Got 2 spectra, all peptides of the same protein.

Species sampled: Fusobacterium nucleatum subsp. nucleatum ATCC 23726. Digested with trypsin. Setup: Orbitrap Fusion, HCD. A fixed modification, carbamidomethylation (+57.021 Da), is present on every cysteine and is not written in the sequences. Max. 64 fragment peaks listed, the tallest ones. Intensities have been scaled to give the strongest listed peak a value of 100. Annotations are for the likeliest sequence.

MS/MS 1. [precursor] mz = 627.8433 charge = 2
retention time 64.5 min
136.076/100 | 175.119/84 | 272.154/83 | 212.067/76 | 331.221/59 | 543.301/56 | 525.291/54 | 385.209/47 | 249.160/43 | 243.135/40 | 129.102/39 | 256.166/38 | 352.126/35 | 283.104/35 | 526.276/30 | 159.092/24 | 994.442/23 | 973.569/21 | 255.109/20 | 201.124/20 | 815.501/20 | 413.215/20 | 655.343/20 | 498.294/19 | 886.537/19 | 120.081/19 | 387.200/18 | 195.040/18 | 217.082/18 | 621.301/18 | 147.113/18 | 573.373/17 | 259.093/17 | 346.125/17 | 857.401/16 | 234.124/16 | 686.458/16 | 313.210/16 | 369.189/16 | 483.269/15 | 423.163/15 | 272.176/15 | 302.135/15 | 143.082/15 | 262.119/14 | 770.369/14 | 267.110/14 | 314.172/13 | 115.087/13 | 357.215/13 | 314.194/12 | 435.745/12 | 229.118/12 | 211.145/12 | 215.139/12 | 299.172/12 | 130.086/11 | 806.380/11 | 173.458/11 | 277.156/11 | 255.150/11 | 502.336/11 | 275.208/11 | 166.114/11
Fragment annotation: a2 = 115.087 | b2 = 143.082 | y1 = 175.119 | b3 = 256.166 | y2-H2O = 313.210 | internal ALE = 314.172 | y2-NH3 = 314.194 | y2 = 331.221 | a4 = 357.215 | internal PN[Deamidated]R = 369.189 | b4 = 385.209 | y7 2+ = 435.745 | b5 = 498.294 | y4-H2O = 525.291 | y4-NH3 = 526.276 | y4 = 543.301
Likeliest peptide: AALELVDPN[Deamidated]RR
Match confidence: 99%

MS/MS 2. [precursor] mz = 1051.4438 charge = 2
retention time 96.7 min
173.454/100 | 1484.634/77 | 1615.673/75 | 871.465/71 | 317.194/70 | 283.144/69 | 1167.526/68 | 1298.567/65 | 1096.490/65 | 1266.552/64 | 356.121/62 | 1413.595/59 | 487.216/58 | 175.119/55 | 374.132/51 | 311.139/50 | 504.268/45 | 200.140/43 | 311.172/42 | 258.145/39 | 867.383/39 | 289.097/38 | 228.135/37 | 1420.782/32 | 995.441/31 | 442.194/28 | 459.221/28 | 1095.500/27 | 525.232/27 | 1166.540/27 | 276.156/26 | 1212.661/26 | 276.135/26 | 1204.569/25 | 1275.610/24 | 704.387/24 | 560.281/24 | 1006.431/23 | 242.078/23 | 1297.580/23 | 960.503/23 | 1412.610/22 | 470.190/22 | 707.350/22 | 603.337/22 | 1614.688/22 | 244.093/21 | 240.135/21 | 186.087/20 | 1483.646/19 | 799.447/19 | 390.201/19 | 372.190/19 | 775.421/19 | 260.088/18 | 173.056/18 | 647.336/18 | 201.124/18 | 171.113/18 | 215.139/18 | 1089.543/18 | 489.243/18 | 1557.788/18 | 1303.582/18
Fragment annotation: b2 = 173.056 | y1 = 175.119 | internal NI-CO = 200.140 | internal NI = 228.135 | b3-H2O = 242.078 | internal AGN[Deamidated] = 244.093 | b3 = 260.088 | internal FAG = 276.135 | internal QC = 289.097 | y3 = 317.194 | b4-H2O = 356.121 | internal GSNI = 372.190 | b4 = 374.132 | a5 = 459.221 | b5-NH3 = 470.190 | b5 = 487.216 | y5 = 489.243 | y6 = 560.281 | y7 = 707.350 | y8 = 867.383 | y9 = 995.441 | y10 = 1096.490 | y11 = 1167.526 | y12 = 1298.567 | y13 = 1413.595 | y14 = 1484.634 | y15 = 1615.673
Likeliest peptide: DGSNIMADMATQCFAGN[Deamidated]AAR
Match confidence: 98%

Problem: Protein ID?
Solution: Urocanate hydratase (hutU, D5RDU2).

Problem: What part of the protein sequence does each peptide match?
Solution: AALELVDPNRR (473-483), DGSNIMADMATQCFAGNAAR (560-579).

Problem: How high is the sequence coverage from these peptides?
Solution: Residue count: 31 covered of 673 total (5%).